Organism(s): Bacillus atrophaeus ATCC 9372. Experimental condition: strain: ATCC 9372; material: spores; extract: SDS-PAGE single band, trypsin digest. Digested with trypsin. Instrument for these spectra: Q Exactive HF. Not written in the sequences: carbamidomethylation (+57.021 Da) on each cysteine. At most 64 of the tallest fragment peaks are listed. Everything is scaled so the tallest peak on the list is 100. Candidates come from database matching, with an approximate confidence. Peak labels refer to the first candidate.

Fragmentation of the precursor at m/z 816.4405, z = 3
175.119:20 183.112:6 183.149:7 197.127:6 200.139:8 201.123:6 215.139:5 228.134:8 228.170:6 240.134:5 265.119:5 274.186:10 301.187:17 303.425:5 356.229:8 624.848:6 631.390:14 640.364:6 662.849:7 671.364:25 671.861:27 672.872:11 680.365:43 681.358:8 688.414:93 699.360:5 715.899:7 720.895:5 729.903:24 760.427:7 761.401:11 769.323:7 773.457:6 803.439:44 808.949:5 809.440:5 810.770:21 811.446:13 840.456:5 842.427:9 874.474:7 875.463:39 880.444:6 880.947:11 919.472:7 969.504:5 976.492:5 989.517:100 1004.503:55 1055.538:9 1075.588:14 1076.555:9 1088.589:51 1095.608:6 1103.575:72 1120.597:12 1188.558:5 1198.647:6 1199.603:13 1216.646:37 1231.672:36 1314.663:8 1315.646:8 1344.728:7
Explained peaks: 175.119 y1 | 197.127 internal-TI-18 | 200.139 internal-QV-28 | 215.139 internal-TI | 228.134 internal-QV | 228.170 internal-VK | 274.186 y2 | 356.229 internal-VKQ | 631.390 y5 | 671.364 b11-18(2+) | 671.861 b11-17(2+) | 672.872 y11(2+) | 680.365 b11(2+) | 688.414 y6 | 720.895 b12-18(2+) | 729.903 b12(2+) | 760.427 b6 | 803.439 y7 | 810.770 prec-17(3+) | 875.463 b7 | 880.444 b14(2+) | 880.947 b14(2+) M+1 | 989.517 y8 | 1004.503 b8 | 1088.589 y9 | 1103.575 b9 | 1198.647 y10-18 | 1199.603 y10-17 | 1216.646 y10 | 1231.672 b10 | 1344.728 y11
Putative peptide: FLRETIDEVKQVWDGPLFVR 99%
PTMs: none
Explained intensity: 77%
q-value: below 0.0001
Protein's organism: Bacillus atrophaeus
Measured neutral mass: 2446.300 Da